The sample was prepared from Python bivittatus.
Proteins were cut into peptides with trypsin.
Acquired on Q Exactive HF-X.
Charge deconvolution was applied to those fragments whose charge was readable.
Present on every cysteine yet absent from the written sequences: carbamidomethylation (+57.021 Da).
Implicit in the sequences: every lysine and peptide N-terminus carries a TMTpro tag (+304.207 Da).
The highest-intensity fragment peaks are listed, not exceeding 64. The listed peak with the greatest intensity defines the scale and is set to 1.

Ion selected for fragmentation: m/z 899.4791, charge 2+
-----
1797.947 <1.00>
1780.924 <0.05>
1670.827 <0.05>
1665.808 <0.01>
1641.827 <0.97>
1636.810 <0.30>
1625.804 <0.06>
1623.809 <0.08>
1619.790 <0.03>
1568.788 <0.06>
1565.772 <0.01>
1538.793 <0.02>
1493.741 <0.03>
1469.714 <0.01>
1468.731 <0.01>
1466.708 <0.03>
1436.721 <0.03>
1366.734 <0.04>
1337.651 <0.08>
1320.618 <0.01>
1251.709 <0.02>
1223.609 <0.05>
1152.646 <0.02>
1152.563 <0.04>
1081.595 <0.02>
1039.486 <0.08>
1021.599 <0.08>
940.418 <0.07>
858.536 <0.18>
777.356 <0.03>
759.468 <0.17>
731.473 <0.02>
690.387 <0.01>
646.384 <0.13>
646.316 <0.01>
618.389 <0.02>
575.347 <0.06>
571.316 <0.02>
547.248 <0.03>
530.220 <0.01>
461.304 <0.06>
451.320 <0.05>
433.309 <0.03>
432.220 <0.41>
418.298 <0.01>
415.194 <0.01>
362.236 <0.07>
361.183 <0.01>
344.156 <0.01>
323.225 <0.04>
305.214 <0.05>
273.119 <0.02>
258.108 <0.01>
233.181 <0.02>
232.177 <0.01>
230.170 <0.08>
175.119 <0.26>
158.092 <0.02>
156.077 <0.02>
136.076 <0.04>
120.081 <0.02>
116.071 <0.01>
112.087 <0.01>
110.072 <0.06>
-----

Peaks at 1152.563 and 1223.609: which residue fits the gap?
For a gap of 71.046, the match is alanine (A), with residue mass 71.037.

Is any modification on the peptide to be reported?
None.

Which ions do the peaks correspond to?
175.12 -> y1 +R; 361.18 -> y3 +AD; 432.22 -> y4 +A; 547.25 -> y5 +D; 646.32 -> y6 +V; 777.36 -> y7 +M; 940.42 -> y8 +Y; 1039.49 -> y9 +V; 1152.56 -> y10 +I; 1223.61 -> y11 +A; 1337.65 -> y12 +N; 1436.72 -> y13 +V; 362.24 -> b1 +G; 461.30 -> b2 +V; 575.35 -> b3 +N; 646.38 -> b4 +A; 759.47 -> b5 +I; 858.54 -> b6 +V; 1021.60 -> b7 +Y; 1152.65 -> b8 +M; 1251.71 -> b9 +V; 1366.73 -> b10 +D; 158.09 -> y1-17; 273.12 -> y2-17; 344.16 -> y3-17; 415.19 -> y4-17; 530.22 -> y5-17; 1320.62 -> y12-17; 433.31 -> a2; 618.39 -> a4; 731.47 -> a5; 1797.95 -> precursor; 258.11 -> internal-DAA; 112.09 -> R-17 immonium; 136.08 -> Y immonium; 305.21 -> intact tag

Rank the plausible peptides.
GVNAIVYMVDAADR [0.99]